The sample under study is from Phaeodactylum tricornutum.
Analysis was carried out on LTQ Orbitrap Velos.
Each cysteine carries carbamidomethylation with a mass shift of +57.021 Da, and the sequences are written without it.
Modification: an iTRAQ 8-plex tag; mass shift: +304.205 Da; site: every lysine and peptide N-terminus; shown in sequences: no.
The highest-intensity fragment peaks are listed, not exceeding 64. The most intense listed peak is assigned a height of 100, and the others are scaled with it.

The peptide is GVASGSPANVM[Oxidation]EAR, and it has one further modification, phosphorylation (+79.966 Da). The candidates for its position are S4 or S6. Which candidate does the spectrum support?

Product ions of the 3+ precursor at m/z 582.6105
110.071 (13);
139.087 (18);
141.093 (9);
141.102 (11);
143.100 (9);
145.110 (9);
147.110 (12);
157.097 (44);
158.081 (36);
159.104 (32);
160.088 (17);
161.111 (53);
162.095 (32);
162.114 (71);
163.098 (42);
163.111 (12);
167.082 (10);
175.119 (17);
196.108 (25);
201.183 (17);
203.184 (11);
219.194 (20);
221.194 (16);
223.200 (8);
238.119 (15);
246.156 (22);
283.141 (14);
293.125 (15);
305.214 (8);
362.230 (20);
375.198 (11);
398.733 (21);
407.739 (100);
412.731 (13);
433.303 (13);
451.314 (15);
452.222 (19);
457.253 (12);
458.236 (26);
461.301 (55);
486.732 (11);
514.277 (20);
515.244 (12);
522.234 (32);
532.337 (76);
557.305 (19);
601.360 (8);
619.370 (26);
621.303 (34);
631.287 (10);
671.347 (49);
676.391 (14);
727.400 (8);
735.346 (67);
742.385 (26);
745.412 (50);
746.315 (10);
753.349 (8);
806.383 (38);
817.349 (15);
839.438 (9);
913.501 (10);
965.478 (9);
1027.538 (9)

The ion evidence from b4 at 619.370 and b5 at 676.391 matches a modified S6 and not a modification on S4. Localized to S6: GVASGS[Phospho]PANVM[Oxidation]EAR.

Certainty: very high
Fragment annotation: 532.337: b3; 735.346: y6; 461.301: b2; 745.412: b6-H3PO4; 671.347: y6-CH4SO; 806.383: y7; 621.303: y5; 522.234: y4; 619.370: b4; 458.236: y4-CH4SO; 742.385: y7-CH4SO; 246.156: y2; 362.230: b1; 557.305: y5-CH4SO; 452.222: y8^2; 175.119: y1; 283.141: int PAN; 676.391: b5; 433.303: a2; 515.244: y10-H3PO4^2; 486.732: y9-H3PO4^2; 375.198: y3; 913.501: b8-H3PO4; 839.438: y8-CH4SO; 305.214: whole tag; 601.360: b4-H2O